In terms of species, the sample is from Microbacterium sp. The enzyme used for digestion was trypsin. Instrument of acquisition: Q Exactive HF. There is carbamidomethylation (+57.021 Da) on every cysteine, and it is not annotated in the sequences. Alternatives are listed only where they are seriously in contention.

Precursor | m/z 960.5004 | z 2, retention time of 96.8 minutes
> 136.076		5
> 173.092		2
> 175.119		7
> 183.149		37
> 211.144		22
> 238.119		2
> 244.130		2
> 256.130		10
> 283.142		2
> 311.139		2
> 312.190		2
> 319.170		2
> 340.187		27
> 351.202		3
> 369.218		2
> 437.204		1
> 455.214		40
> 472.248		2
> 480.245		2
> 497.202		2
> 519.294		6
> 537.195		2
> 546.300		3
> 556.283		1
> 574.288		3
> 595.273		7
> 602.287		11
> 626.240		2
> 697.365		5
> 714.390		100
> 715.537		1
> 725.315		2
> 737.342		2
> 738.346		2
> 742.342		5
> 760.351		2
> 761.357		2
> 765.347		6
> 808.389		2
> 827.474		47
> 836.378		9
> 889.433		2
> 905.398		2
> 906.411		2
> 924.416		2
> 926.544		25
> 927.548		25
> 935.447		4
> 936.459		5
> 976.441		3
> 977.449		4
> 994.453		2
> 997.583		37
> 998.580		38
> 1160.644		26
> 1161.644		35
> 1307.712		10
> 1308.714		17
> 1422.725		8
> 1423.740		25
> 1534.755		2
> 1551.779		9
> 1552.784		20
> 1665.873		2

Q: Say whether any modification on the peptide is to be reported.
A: No, there is none to report.

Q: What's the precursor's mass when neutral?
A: The m/z less the proton mass (1.00728), all multiplied by 2, is 1918.986 Da.

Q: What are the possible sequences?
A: SAPIEDFYAVIPAGGIGSR, probability 0.99

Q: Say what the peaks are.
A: imm. Y at 136.076 | y1 at 175.119 | internal PI-28 at 183.149 | internal PI at 211.144 | b3-18 at 238.119 | b3 at 256.130 | internal PAGG at 283.142 | internal FY at 311.139 | y3 at 319.170 | internal PIE at 340.187 | b4-18 at 351.202 | b4 at 369.218 | internal PIED at 455.214 | y5-17 at 472.248 | b5-18 at 480.245 | internal DFYA at 497.202 | y6 at 546.300 | b6-18 at 595.273 | internal PIEDF at 602.287 | y8-17 at 697.365 | y8 at 714.390 | b7-18 at 742.342 | b7 at 760.351 | internal PIEDFY at 765.347 | y9 at 827.474 | b8-18 at 905.398 | y10 at 926.544 | y10 isotope at 927.548 | b9-18 at 976.441 | b9 at 994.453 | y11 at 997.583 | y11 isotope at 998.580 | y12 at 1160.644 | y12 isotope at 1161.644 | y13 at 1307.712 | y15-17 at 1534.755 | y15 at 1551.779